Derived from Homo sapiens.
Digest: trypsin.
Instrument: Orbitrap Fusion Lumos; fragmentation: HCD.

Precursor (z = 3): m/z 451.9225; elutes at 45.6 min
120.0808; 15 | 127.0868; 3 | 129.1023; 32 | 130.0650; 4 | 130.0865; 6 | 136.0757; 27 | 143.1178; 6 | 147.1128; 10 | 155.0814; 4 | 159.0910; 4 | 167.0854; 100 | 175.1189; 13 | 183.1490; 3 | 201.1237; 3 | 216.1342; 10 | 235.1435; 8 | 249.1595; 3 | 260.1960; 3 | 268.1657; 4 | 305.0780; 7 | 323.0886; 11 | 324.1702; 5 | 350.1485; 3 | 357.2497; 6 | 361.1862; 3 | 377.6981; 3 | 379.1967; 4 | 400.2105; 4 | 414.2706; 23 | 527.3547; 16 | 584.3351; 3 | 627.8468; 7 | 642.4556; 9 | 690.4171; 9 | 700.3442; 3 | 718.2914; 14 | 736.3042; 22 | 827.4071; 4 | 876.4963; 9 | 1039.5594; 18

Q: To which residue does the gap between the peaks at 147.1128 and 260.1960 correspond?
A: The distance between the peaks is 113.0832, which fits the residue mass of leucine or isoleucine (L/I), 113.0841.

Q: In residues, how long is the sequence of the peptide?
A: A total of 11 residues.

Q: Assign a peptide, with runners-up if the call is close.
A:
1) VSKYWYLGPLK, probability 99%

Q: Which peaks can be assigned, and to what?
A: 129.1023 y1-H2O+; 130.0865 y1-NH3+; 136.0757 Y immonium; 147.1128 y1+; 159.0910 W immonium; 260.1960 y2+; 268.1657 int. LGP; 357.2497 y3+; 361.1862 int. SKY-H2O; 379.1967 int. SKY; 414.2706 y4+; 527.3547 y5+; 584.3351 y9++; 627.8468 y10++; 690.4171 y6+; 827.4071 b6+; 876.4963 y7+; 1039.5594 y8+